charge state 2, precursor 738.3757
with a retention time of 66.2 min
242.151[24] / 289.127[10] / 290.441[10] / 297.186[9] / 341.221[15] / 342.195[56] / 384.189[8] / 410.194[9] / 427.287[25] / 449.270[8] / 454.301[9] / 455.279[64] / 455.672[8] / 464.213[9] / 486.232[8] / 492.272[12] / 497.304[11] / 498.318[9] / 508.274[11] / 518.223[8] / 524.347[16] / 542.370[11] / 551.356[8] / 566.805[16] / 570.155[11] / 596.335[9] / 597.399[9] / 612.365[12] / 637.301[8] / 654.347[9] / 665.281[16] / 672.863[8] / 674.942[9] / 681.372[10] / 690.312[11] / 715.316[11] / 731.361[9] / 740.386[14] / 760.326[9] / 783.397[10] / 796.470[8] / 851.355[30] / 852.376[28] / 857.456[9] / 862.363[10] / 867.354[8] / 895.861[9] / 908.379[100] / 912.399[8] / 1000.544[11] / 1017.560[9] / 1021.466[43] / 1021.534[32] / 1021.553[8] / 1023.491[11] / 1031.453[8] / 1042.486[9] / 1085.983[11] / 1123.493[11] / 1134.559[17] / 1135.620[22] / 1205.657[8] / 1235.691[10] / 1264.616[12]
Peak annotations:
mz,ion
289.127,y2-NH3
342.195,b3
427.287,a4
455.279,b4
665.281,y5
851.355,y6
908.379,y7
1021.466,y8
Possible sequences:
- LVELLGWTEEMR (high)
Calculated mass: 1474.7490 Da
Mass error: -8.2 ppm
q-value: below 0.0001
Measured neutral mass: 1474.737 Da
Order not shown by the fragments: L1-E3, T8-R12

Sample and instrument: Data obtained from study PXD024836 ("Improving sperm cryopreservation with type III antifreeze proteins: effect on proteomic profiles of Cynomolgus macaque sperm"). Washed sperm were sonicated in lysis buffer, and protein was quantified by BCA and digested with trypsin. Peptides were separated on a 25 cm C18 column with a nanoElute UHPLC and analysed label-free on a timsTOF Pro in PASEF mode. Recorded for this sample: organism: Macaca fascicularis; material: sperm. Cleavage enzyme: trypsin. Spectrometer: timsTOF Pro.